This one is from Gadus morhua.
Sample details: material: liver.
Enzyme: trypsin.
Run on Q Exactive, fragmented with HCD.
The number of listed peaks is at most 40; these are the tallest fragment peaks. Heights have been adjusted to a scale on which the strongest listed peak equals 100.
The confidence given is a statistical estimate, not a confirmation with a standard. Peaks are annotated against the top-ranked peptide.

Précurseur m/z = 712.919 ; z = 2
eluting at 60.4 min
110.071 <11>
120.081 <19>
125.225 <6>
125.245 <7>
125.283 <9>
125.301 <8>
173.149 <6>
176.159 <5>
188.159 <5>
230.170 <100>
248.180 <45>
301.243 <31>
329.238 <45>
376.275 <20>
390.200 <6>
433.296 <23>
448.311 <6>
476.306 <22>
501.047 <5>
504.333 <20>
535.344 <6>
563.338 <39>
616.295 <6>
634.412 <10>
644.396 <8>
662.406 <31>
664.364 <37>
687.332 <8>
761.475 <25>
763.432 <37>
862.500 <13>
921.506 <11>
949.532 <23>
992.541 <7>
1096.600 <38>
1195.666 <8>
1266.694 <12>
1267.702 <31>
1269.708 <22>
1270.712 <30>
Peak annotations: 376.275 [y1 +K(tmt)], 433.296 [y2 +G], 504.333 [y3 +A], 664.364 [y4 +C(cam)], 763.432 [y5 +V], 862.500 [y6 +V], 949.532 [y7 +S], 1096.600 [y8 +F], 329.238 [b1 +(tmt)-V], 476.306 [b2 +F], 563.338 [b3 +S], 662.406 [b4 +V], 761.475 [b5 +V], 921.506 [b6 +C(cam)], 992.541 [b7 +A], 644.396 [b4-H2O], 301.243 [a1], 448.311 [a2], 535.344 [a3], 634.412 [a4], 120.081 [immonium F], 230.170 [tag ion]
Peptide matches:
#1 (tmt)-VFSVVC(cam)AGK(tmt) [99%]
PTMs: a TMT 6/10/11-plex tag on the N-terminus, carbamidomethylation on C6 and a TMT 6/10/11-plex tag on K9
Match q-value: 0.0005
Protein match: Aldehyde dehydrogenase 16 family, member A1 (aldh16a1, A0A8C4Z188)
Neutral mass: 1423.823 Da
Order not shown by the fragments: none